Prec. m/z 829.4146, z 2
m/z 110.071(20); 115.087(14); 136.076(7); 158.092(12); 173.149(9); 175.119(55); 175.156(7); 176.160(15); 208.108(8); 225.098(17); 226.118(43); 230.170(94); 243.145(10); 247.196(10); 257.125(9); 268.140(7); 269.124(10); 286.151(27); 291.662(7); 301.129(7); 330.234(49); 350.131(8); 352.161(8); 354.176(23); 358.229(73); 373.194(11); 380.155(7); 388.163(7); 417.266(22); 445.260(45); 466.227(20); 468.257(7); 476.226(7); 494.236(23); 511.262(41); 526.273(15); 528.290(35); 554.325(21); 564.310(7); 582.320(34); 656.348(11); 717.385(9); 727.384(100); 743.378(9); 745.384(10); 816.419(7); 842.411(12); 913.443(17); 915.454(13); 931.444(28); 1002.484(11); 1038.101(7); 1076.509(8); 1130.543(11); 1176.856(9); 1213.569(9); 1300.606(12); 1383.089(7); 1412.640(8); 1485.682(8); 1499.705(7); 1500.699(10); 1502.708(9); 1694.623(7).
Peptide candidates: none found
Neutral mass: 1656.815 Da

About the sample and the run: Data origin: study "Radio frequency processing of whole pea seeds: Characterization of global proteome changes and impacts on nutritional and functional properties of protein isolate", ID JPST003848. Sample from Lathyrus oleraceus subsp. oleraceus. Sample details: material: seed protein isolate. Digestion of the proteins employed trypsin. Setup: Q Exactive, HCD.